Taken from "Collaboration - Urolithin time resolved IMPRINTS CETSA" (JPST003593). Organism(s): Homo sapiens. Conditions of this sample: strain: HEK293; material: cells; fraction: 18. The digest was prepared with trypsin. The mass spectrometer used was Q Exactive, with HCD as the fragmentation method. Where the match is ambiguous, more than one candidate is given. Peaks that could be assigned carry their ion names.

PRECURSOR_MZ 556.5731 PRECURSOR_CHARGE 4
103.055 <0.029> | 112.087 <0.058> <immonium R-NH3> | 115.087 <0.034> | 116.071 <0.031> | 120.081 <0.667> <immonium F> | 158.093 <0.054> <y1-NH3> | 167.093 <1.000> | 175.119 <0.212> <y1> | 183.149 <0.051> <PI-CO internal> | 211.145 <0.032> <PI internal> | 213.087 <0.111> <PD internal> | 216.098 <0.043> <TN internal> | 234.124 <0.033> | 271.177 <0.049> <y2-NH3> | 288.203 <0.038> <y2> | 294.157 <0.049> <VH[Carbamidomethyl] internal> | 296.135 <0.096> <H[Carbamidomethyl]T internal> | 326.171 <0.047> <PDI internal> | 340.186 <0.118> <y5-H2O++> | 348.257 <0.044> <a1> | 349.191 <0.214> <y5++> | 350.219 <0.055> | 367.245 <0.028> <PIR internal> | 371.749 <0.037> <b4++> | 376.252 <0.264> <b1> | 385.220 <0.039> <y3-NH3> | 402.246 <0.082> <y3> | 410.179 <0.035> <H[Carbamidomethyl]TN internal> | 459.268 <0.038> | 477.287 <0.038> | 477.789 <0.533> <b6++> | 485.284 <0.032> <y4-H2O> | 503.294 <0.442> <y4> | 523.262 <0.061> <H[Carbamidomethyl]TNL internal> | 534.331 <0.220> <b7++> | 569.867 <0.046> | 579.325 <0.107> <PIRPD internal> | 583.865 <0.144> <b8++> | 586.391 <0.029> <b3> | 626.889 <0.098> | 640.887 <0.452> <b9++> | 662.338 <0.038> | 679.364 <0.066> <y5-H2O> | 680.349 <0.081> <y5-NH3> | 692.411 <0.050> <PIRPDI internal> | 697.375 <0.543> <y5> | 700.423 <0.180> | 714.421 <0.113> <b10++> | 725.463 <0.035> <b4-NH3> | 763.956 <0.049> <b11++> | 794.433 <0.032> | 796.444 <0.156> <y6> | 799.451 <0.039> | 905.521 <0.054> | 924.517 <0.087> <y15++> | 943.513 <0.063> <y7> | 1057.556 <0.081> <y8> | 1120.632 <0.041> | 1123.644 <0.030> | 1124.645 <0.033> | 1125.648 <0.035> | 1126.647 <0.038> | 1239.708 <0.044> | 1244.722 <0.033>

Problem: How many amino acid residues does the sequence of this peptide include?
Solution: 16 amino acid residues.

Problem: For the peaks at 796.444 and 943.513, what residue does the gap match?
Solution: They sit 147.069 apart, and that matches phenylalanine (F) (residue mass 147.068).

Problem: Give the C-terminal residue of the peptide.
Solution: Arginine, R.

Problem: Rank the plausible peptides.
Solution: [TMTpro]-APIRPDIVNFVH[Carbamidomethyl]TNLR (90%)

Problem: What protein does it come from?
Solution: Large ribosomal subunit protein uL4 (RPL4, P36578), residues 30 to 45.

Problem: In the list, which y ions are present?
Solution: y1, y2, y3, y4, y5, y6, y7, y8 and y15.

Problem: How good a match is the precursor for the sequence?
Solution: The calculated m/z equals 556.5725; accordingly, the error equals +1.1 ppm.